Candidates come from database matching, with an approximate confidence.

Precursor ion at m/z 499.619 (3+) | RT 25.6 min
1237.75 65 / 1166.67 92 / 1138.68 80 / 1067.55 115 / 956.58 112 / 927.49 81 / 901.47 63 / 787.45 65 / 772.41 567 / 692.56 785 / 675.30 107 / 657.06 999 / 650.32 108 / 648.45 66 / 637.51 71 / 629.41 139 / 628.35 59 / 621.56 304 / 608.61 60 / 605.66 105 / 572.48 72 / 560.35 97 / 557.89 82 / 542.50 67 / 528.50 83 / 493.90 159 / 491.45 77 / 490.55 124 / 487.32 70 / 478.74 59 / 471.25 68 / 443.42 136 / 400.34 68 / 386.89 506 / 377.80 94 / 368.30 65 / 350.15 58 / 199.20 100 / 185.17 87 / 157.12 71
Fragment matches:
m/z 657.06: y13²⁺
m/z 692.56: y14²⁺
m/z 621.56: y12²⁺
m/z 493.90: precursor-H2O³⁺
m/z 956.58: y9
m/z 1166.67: y11-H2O
m/z 185.17: b2
m/z 528.50: y10²⁺
m/z 572.48: y6
m/z 478.74: y9²⁺
What it could be:
* IAAGEVVERPASAVK, 90%
Modified residues: none
Formula: C65H113N19O21
Calculated monoisotopic mass: 1495.8358 Da
Matched intensity: 44%
Measured neutral mass: 1495.835 Da

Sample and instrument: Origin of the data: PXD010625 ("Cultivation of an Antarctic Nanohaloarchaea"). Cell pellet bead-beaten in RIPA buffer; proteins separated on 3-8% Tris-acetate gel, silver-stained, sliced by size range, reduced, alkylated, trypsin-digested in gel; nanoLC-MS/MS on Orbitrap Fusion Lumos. Sample conditions: run type: fraction series; organism: Candidatus Nanohaloarchaeum antarcticus with Halorubrum lacusprofundi (enrichment co-culture); material: cells (whole cell protein extract); extract: SDS-PAGE gel slice, in-gel trypsin digest; fraction: gel slice 95-175 kDa. The digesting enzyme was trypsin. MS used: Orbitrap Fusion Lumos. Low-resolution MS/MS; allow 0.5 m/z on fragment masses.